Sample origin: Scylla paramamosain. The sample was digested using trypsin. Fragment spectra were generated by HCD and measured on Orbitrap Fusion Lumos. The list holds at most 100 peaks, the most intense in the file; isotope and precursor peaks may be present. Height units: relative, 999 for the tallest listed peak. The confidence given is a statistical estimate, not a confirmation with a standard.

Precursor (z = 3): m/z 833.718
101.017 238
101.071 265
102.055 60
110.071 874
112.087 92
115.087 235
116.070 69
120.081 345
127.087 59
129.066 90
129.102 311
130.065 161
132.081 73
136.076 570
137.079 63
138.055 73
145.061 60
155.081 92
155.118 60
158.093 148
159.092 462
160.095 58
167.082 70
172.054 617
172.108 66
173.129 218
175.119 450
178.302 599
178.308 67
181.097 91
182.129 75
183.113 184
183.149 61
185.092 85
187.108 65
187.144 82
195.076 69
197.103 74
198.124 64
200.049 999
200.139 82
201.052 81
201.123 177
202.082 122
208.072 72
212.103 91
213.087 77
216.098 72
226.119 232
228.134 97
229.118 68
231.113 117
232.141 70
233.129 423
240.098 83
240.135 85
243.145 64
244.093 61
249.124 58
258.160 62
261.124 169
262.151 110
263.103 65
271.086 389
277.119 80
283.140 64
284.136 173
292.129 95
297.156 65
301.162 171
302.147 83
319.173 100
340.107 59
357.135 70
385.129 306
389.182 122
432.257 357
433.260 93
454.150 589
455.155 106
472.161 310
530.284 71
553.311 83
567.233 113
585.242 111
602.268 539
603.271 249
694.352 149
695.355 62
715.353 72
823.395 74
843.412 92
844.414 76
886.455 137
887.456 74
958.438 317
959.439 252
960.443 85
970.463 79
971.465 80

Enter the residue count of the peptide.
21 amino acid residues.

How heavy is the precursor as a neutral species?
The calculation (m/z − 1.00728) × 3 returns 2498.132 Da.

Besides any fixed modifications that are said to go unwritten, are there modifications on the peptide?
Yes, it carries oxidation on M13.

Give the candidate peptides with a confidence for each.
- SGRWDIQDPQQAM(ox)FEFDLSGR	0.95

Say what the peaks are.
175.119 -> y1 | 232.141 -> y2 | 319.173 -> y3 | 432.257 -> y4 | 694.352 -> y6 | 823.395 -> y7 | 970.463 -> y8 | 145.061 -> b2 | 301.162 -> b3 | 602.268 -> b5 | 715.353 -> b6 | 843.412 -> b7 | 958.438 -> b8 | 158.093 -> y1-NH3 | 302.147 -> y3-NH3 | 284.136 -> b3-NH3 | 585.242 -> b5-NH3 | 101.071 -> immonium Q | 102.055 -> immonium E | 112.087 -> immonium R-NH3 | 120.081 -> immonium F | 159.092 -> immonium W | 160.095 -> immonium W+i | 433.260 -> y4+i | 603.271 -> b5+i | 695.355 -> y6+i | 844.414 -> b7+i | 959.439 -> b8+i | 960.443 -> b8+2i | 971.465 -> y8+i

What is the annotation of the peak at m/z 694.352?
m/z: 694.352 | Ion: y6 | Description: the last 6 residues (FDLSGR), charge 1+

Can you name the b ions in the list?
b2, b3, b5, b6, b7 and b8.

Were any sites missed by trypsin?
1; cleavage was missed after R3.